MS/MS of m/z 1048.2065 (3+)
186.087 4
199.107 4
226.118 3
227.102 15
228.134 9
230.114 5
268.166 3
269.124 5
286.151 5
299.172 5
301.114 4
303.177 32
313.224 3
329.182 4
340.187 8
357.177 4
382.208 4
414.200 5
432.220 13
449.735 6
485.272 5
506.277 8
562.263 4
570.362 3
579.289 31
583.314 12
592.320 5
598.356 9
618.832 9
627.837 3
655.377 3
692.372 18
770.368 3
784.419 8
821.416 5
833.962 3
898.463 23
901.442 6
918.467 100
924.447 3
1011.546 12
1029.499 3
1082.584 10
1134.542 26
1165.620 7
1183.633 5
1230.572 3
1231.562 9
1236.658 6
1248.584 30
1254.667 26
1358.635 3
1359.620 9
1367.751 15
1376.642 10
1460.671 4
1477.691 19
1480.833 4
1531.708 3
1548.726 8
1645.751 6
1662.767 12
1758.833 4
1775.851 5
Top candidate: KLAGDIGENLATAILNATQNSEPEIFEQR (prob. 0.99)
PTMs: none
Chemical formula: C135H220N38O48
Measured neutral mass: 3141.598 Da
Residues the ladder does not order: K1-A3, G4-D5, S21-E22, Q28-R29
Interpreted peaks: y2 = 303.18, y3 = 432.22, y4 = 579.29, y5 = 692.37, y6 = 821.42, y7 = 918.47, y9 = 1134.54, y10 = 1248.58, y11 = 1376.64, y12 = 1477.69, y13 = 1548.73, y14 = 1662.77, y15 = 1775.85, b3 = 313.22, b5 = 485.27, b6 = 598.36, b7 = 655.38, b8 = 784.42, b9 = 898.46, b9++ = 449.74, b10 = 1011.55, b10++ = 506.28, b11 = 1082.58, b12 = 1183.63, b12++ = 592.32, b13 = 1254.67, b13++ = 627.84, b14 = 1367.75, b15 = 1480.83, y2-NH3 = 286.15, y4-NH3 = 562.26, y7-NH3 = 901.44, y8-H2O = 1029.50, y10-H2O = 1230.57, y10-NH3 = 1231.56, y11-H2O = 1358.64, y11-NH3 = 1359.62, y12-NH3 = 1460.67, y13-NH3 = 1531.71, y14-NH3 = 1645.75, y15-NH3 = 1758.83, b12-H2O = 1165.62, b12-H2O++ = 583.31, b13-H2O = 1236.66, b13-H2O++ = 618.83, a6 = 570.36, int(NA) = 186.09, int(EP-CO) = 199.11, int(EP) = 227.10, int(NL) = 228.13, int(TQ) = 230.11, int(NLA) = 299.17, int(GEN) = 301.11, int(PEI) = 340.19, int(ENL) = 357.18, int(IGEN) = 414.20

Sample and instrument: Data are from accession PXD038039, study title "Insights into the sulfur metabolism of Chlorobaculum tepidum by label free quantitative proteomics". Origin (species): Chlorobaculum tepidum TLS. Protease for the digest: trypsin. Fragmentation mode: HCD.